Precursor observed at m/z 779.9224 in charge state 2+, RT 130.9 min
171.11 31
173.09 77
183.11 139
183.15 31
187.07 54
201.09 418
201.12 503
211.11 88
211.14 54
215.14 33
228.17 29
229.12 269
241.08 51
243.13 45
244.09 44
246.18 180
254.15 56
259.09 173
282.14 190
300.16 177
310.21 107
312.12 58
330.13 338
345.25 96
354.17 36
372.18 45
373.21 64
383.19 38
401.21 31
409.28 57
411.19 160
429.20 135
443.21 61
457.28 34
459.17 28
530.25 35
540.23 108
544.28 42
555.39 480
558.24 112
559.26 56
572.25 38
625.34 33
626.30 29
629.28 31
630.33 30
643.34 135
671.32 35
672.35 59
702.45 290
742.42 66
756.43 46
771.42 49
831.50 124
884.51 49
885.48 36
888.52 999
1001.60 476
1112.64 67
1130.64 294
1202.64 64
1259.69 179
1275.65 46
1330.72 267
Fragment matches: 246.18 (y2); 345.25 (y3); 555.39 (y5); 702.45 (y6); 831.50 (y7); 888.52 (y8); 1001.60 (y9); 1130.64 (y10); 1259.69 (y11); 1330.72 (y12); 229.12 (b2); 300.16 (b3); 429.20 (b4); 558.24 (b5); 671.32 (b6); 228.17 (y2-H2O); 1112.64 (y10-H2O); 211.11 (b2-H2O); 282.14 (b3-H2O); 411.19 (b4-H2O); 540.23 (b5-H2O); 201.12 (a2); 401.21 (a4); 530.25 (a5); 171.11 (VA internal); 173.09 (AE-CO internal); 183.15 (PL-CO internal); 201.09 (AE internal); 211.14 (PL internal); 215.14 (EL-CO internal); 241.08 (EE-H2O internal); 243.13 (EL internal); 259.09 (EE internal); 310.21 (PLV internal); 312.12 (AEE-H2O internal); 330.13 (AEE internal); 354.17 (EEL-H2O internal); 372.18 (EEL internal); 409.28 (PLVV internal); 443.21 (AEEL internal); 457.28 (FPLV internal)
Putative IDs:
  EVAEELGEFPLVVK, 99%
Calculated monoisotopic mass: 1557.8290 Da | Cleavages seen: 10 of 13 | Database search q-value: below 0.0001 | From protein: Succinate--CoA ligase [ADP-forming] subunit beta (sucC, O67546) | Organism: Aquifex aeolicus | Precursor neutral mass: 1557.830 Da
Apparently also in the isolation window: GEGLGNFLVLGEPEK (2+), giving 187.07 (b2); 244.09 (b3); 373.21 (y3); 672.35 (y6); 771.42 (y7); 884.51 (y8); 1202.64 (y11)

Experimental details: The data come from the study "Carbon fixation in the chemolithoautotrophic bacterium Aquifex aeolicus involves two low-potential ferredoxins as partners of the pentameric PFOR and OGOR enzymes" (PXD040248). Organism of origin: Aquifex aeolicus. The sample: strain: VF5; material: cells; medium: SME mineral medium with thiosulfate under H2/CO2; time: late exponential phase; extract: total protein extract (5% SDS), S-Trap digestion. Digestion of the proteins employed trypsin. The spectra come from Q Exactive, and fragmentation was by HCD.